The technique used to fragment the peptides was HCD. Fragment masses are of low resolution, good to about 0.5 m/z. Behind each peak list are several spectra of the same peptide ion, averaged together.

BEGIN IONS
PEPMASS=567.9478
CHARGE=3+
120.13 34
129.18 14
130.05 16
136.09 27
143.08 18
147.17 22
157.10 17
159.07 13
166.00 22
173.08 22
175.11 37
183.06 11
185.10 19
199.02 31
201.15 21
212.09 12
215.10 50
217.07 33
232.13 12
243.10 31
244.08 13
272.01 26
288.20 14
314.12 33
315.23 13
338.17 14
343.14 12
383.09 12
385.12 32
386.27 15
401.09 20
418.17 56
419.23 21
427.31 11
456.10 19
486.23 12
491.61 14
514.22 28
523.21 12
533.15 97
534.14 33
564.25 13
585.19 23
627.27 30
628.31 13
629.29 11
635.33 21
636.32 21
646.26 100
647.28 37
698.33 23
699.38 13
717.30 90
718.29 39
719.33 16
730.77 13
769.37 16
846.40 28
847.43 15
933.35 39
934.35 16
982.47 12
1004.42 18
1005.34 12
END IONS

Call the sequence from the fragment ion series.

Since the precursor at m/z 567.9478 has charge 3+, its neutral mass is 1700.822 Da.

With water plus a proton (19.018) as the starting point, the y ladder from the C-terminus reads:
y1 175.11: +156.09 = R
y3 418.17: +243.06 = maybe D + K/Q, or E + N, or G + W, or R + S; order not shown
y4 533.15: +114.98 = D
y5 646.26: +113.11 = L/I
y6 717.30: +71.04 = A
y7 846.40: +129.10 = E
y8 933.35: +86.95 = S
y9 1004.42: +71.07 = A
Spacing between the final y ion and MH+: 697.41 = a gap, left open

Reading the b ions from the N-terminus, with a proton (1.007) as the start:
b2 243.10: +242.09 = maybe E + L/I, or K/Q + N; order not shown
b3 314.12: +71.02 = A
b5 514.22: +200.10 = maybe A + E, or C + P, or L/I + S, or T + V; order not shown
b6 627.27: +113.05 = L/I
b7 698.33: +71.06 = A
b8 769.37: +71.04 = A

That gives [242.09 Da]A[200.10 Da]LAASEALD[243.06 Da]R; these steps do not settle the rest. Any L could be I.

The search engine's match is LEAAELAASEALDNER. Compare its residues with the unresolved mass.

Gap 242.09 -> LE (242.127)
Gap 200.10 -> AE (200.080)
Gap 243.06 -> NE (243.086)
Calculated mass 1700.822 Da; observed 1700.822 Da.

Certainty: near certain, 99%
Peak assignments:
175.11 y1
418.17 y3
533.15 y4
646.26 y5
717.30 y6
846.40 y7
933.35 y8
1004.42 y9
730.77 y14 2+
243.10 b2
314.12 b3
514.22 b5
627.27 b6
698.33 b7
769.37 b8
585.19 b12 2+
157.10 y1-H2O
401.09 y3-NH3
215.10 a2
486.23 a5
385.12 b4 or b8 2+
419.23 y3 M+1
534.14 y4 M+1
628.31 b6 M+1
647.28 y5 M+1
699.38 b7 M+1
718.29 y6 M+1
847.43 y7 M+1
934.35 y8 M+1
1005.34 y9 M+1